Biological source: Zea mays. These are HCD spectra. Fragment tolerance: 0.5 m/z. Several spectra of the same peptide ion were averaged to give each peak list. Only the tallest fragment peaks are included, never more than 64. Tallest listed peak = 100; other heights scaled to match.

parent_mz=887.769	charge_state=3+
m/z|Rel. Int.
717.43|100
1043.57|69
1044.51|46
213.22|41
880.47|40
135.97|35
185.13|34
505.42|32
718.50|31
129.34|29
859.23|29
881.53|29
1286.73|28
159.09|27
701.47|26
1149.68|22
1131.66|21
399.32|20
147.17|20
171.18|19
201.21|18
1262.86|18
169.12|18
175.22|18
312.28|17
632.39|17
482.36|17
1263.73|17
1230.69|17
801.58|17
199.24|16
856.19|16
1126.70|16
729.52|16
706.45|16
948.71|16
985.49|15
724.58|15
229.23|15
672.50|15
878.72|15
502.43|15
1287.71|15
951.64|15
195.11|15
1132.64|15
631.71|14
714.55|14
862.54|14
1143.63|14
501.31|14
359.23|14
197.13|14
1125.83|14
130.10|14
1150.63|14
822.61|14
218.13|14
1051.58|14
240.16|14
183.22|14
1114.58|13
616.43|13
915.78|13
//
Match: IVVEGTDSFSNIIGSVYYPDGETAK (99%)
Molecular formula: C119H181N27O42 | Share of listed intensity explained: 52% | Cleavages seen: 13 of 24 | Order not fixed by the main ion series: I1-V2, E4-D7, F9-N11, G14-V16, P19-D20, G21-T23
Peak annotations:
ion	m/z
Y immonium	135.97
y1	147.17
a2	185.13
y2-NH3	201.21
b2	213.22
y2	218.13
b3	312.28
y7²⁺	359.23
y5	505.42
b7	714.55
y7	717.43
y7 13C	718.50
b8	801.58
y8	880.47
y8 13C	881.53
y9	1043.57
y9 13C	1044.51
b11-H2O	1131.66
b11	1149.68
b11 13C	1150.63
b12	1262.86
b12 13C	1263.73
y12	1286.73
y12 13C	1287.71